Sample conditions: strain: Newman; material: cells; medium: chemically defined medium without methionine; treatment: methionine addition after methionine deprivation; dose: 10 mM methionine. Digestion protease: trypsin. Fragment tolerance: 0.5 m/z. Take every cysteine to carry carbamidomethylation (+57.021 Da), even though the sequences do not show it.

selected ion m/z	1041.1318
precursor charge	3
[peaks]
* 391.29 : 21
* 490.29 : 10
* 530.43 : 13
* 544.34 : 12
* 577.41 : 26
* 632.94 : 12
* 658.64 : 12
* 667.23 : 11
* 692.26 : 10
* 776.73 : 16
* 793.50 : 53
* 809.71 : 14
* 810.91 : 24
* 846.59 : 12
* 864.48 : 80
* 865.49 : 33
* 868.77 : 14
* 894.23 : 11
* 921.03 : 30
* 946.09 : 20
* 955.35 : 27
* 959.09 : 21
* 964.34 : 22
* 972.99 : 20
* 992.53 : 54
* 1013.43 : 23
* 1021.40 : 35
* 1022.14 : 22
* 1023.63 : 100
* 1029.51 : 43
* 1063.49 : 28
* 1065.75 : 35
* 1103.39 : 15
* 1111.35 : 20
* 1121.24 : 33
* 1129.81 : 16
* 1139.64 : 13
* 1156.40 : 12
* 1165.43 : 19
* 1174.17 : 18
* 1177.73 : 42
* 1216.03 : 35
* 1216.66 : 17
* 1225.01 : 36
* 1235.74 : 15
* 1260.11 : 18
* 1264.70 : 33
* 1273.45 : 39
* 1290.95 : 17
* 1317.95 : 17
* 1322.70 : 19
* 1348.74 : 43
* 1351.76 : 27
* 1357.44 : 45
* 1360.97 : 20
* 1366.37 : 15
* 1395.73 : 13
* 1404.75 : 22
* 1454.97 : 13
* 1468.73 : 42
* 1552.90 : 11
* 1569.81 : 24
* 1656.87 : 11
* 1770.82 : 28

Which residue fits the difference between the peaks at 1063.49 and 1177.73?
gap=114.24; residue=asparagine (N); residue mass=114.04

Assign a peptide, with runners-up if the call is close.
VNTSSNATSKDESFTSNSSNAQATDSVSER (99%)

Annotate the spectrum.
y3: 391.29
y4: 490.29
y5: 577.41
y12^2+: 632.94
y7: 793.50
y8-H2O: 846.59
y8: 864.48
y8 13C: 865.49
b19^2+: 972.99
y9: 992.53
y10: 1063.49
b21^2+: 1065.75
b22^2+: 1129.81
b23^2+ or y22-H2O^2+: 1165.43
y22^2+: 1174.17
y11: 1177.73
b24^2+: 1216.03
b12-H2O: 1216.66
y23^2+: 1225.01
y24^2+: 1260.11
y12: 1264.70
b25^2+: 1273.45
y13: 1351.76
b27-H2O^2+: 1357.44
y26^2+: 1360.97
b27^2+: 1366.37
y28^2+: 1454.97
b14: 1468.73
y15: 1552.90
b15: 1569.81
b16: 1656.87
b17: 1770.82

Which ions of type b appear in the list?
b14, b15, b16, b17, b19, b21, b22, b24, b25 and b27.

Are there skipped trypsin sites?
1 (after K10).

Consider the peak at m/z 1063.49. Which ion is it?
Peak m/z 1063.49 -> y10: the last 10 residues (AQATDSVSER), charge 1+.